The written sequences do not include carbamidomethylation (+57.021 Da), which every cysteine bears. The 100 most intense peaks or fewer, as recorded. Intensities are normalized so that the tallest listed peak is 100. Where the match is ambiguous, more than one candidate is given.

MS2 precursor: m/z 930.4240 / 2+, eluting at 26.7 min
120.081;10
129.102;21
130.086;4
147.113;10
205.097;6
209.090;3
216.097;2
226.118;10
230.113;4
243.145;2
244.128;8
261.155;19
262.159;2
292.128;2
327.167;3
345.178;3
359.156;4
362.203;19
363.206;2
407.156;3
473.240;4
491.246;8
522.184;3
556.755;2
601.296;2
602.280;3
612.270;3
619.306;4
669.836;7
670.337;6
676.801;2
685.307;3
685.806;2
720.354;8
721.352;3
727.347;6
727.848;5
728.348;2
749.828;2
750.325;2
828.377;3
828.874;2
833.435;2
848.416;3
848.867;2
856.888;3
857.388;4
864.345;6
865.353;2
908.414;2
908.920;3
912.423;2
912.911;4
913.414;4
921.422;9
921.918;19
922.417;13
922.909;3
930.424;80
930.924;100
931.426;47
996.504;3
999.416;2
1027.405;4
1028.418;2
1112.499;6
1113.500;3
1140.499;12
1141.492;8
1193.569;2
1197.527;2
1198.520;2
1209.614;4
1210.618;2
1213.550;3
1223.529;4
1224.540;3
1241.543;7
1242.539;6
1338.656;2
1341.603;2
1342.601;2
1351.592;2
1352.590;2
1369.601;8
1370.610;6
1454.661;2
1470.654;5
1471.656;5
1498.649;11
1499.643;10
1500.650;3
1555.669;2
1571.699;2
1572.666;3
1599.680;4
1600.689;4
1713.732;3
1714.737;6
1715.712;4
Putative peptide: FGSDDEGRYLTQETNK (0.99)
Intensity explained: 90%
Neutral mass: 1858.833 Da
Order not shown by the fragments: G7-R8
Assignments:
  120.081 imm. F
  129.102 y1-H2O
  130.086 y1-NH3
  147.113 y1
  205.097 b2
  216.097 TN internal
  230.113 TQ internal
  243.145 y2-H2O
  244.128 y2-NH3
  261.155 y2
  262.159 y2 isotope
  292.128 b3
  345.178 y3-NH3
  359.156 TQE internal
  362.203 y3
  363.206 y3 isotope
  407.156 b4
  473.240 y4-H2O
  491.246 y4
  522.184 b5
  601.296 y5-H2O
  602.280 y5-NH3
  612.270 b11-H2O++
  619.306 y5
  669.836 y11++
  670.337 y11++ isotope
  676.801 b12-NH3++
  685.307 b12++
  685.806 b12++ isotope
  720.354 y6
  721.352 y6 isotope
  727.347 y12++
  727.848 y12++ isotope
  728.348 y12++ 2nd isotope
  749.828 b13++
  750.325 b13++ isotope
  828.377 y14++
  828.874 y14++ isotope
  833.435 y7
  848.867 b15-NH3++
  856.888 y15++
  857.388 y15++ isotope
  864.345 b8
  865.353 b8 isotope
  921.422 precursor-H2O++
  921.918 precursor-NH3++
  922.417 precursor-NH3++ isotope
  930.424 precursor++
  930.924 precursor++ isotope
  931.426 precursor++ 2nd isotope
  996.504 y8
  999.416 a9
  1027.405 b9
  1112.499 a10
  1113.500 a10 isotope
  1140.499 b10
  1209.614 y10
  1210.618 y10 isotope
  1213.550 a11
  1223.529 b11-H2O
  1224.540 b11-H2O isotope
  1241.543 b11
  1242.539 b11 isotope
  1338.656 y11
  1341.603 a12
  1342.601 a12 isotope
  1351.592 b12-H2O
  1352.590 b12-NH3
  1369.601 b12
  1370.610 b12 isotope
  1470.654 a13
  1471.656 a13 isotope
  1498.649 b13
  1499.643 b13 isotope
  1500.650 b13 2nd isotope
  1571.699 a14
  1599.680 b14
  1600.689 b14 isotope
  1713.732 b15

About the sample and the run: The sample: run type: standard. Fragmentation | HCD. Sample: chemically synthesised peptides.